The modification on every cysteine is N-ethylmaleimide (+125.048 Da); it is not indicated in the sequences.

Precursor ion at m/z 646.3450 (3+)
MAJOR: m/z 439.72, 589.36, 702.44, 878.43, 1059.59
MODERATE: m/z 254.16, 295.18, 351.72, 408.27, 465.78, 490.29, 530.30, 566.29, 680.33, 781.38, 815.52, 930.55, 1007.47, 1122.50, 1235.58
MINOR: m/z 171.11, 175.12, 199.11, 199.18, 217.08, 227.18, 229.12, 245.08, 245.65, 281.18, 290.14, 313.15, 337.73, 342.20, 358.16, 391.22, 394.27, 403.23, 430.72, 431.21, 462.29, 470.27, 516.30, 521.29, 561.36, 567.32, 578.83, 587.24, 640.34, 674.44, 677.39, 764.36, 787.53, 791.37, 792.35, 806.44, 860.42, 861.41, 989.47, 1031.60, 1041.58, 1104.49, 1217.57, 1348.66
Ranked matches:
#1 RPHVVILDEPTNYLDR | 0.99
Modified residues: none
Elemental formula: C86H137N25O26
Mass error: -1.8 ppm
Explained intensity: 94%
Precursor neutral mass: 1936.013 Da
Order not shown by the fragments: R1-P2
Peak assignments: 171.11 [internal PT-CO], 175.12 [y1+], 199.11 [internal PT], 199.18 [internal IL-CO], 217.08 [internal DE-CO], 227.18 [internal IL], 229.12 [internal LD], 245.08 [internal DE], 245.65 [b4++], 254.16 [b2+], 290.14 [y2+], 295.18 [b5++], 313.15 [internal PTN], 342.20 [internal ILD], 351.72 [b6++], 358.16 [internal LDE], 391.22 [b3+], 403.23 [y3+], 408.27 [b7++], 430.72 [y7-H2O++], 431.21 [y7-NH3++], 439.72 [y7++], 462.29 [a4+], 465.78 [b8++], 490.29 [b4+], 521.29 [b9-H2O++], 530.30 [b9++], 561.36 [a5+], 566.29 [y4+], 578.83 [b10++], 589.36 [b5+], 640.34 [parent-H2O+++], 674.44 [a6+], 680.33 [y5+], 702.44 [b6+], 764.36 [y6-NH3+], 781.38 [y6+], 787.53 [a7+], 815.52 [b7+], 860.42 [y7-H2O+], 861.41 [y7-NH3+], 878.43 [y7+], 930.55 [b8+], 989.47 [y8-H2O+], 1007.47 [y8+], 1031.60 [a9+], 1041.58 [b9-H2O+], 1059.59 [b9+], 1104.49 [y9-H2O+], 1122.50 [y9+], 1217.57 [y10-H2O+], 1235.58 [y10+], 1348.66 [y11+]

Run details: The study covers Yarrowia lipolytica and Rhodotorula toruloides. Experimental condition: strain: IFO0880; material: cells; method: label-free data-dependent acquisition, Orbitrap Fusion Lumos. Digestion of the proteins employed trypsin. The experiment used HCD for fragmentation.